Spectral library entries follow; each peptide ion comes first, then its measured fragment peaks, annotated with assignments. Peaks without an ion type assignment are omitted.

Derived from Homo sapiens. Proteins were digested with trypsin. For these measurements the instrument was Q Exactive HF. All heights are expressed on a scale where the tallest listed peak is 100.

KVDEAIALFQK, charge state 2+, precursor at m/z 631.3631
> 120.081/33 = immonium F
> 129.103/100 = y1-H2O
> 130.087/15 = y1-NH3
> 147.113/26 = y1
> 257.162/10 = y2-H2O
> 258.145/15 = y2-NH3
> 275.173/8 = y2
> 316.116/7 = int DEA
> 422.242/13 = y3
> 535.330/6 = y4
> 543.285/7 = b5
> 606.369/9 = y5
> 656.362/5 = b6
> 719.454/5 = y6
> 727.406/10 = b7
> 790.492/5 = y7
> 840.488/10 = b8
> 919.532/4 = y8
> 987.555/5 = b9
> 1034.557/17 = y9
> 1133.624/7 = y10
> 1134.627/8 = y10 isotope
Estimated probability: 99%

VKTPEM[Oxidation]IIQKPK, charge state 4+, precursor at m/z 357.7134
> 129.103/100 = y1-H2O
> 130.087/25 = y1-NH3
> 147.113/35 = y1
> 211.145/6 = b2-NH3
> 226.156/14 = y2-H2O
> 242.151/10 = y4-NH3++
> 244.166/47 = y2
> 372.262/8 = y3
> 374.141/11 = int PEM[Oxidation]
> 456.247/8 = b8-NH3++
> 483.298/11 = y4-NH3
> 500.322/18 = y4
> 550.314/6 = y9++
> 613.406/17 = y5
Estimated probability: 99%

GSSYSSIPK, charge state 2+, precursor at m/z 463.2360
> 117.066/20 = a2
> 127.051/4 = b2-H2O
> 129.103/24 = y1-H2O
> 130.087/7 = y1-NH3
> 136.076/33 = immonium Y
> 145.061/16 = b2
> 147.077/4 = int SS-CO
> 147.113/17 = y1
> 157.061/2 = int SS-H2O
> 175.072/4 = int SS
> 214.083/12 = b3-H2O
> 223.108/29 = int SY-CO
> 226.156/14 = y2-H2O
> 244.166/100 = y2
> 251.104/10 = int SY
> 320.125/8 = int SSY-H2O
> 338.136/4 = int SSY
> 357.252/4 = y3
> 382.204/11 = y7-H2O++
> 444.283/5 = y4
> 531.316/30 = y5
> 694.380/13 = y6
> 781.412/10 = y7
Estimated probability: 99%

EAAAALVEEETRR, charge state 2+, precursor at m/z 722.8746
> 112.087/15 = immonium R-NH3
> 143.082/8 = int AA
> 157.134/12 = int AL-CO
> 173.093/21 = a2
> 175.120/80 = y1
> 183.077/9 = b2-H2O
> 185.129/7 = int AL
> 201.088/29 = b2
> 214.119/12 = int AAA
> 254.115/14 = b3-H2O
> 272.126/37 = b3
> 325.152/21 = b4-H2O
> 343.163/23 = b4
> 386.205/8 = a5
> 396.188/15 = b5-H2O
> 414.200/25 = b5
> 432.270/11 = y3
> 459.736/7 = y7++
> 516.281/11 = y8++
> 527.284/16 = b6
> 551.796/11 = y9++
> 561.316/12 = y4
> 587.322/17 = y10++
> 622.838/21 = y11++
> 658.356/38 = y12++
> 673.335/9 = y5-NH3
> 690.358/16 = y5
> 713.870/100 = prec-H2O++
> 802.373/34 = y6-NH3
> 819.400/20 = y6
> 901.443/36 = y7-NH3
> 918.466/25 = y7
> 1014.525/28 = y8-NH3
> 1031.555/18 = y8
> 1085.561/25 = y9-NH3
> 1102.586/16 = y9
> 1156.601/13 = y10-NH3
> 1173.631/7 = y10
> 1270.635/21 = b12
Estimated probability: 99%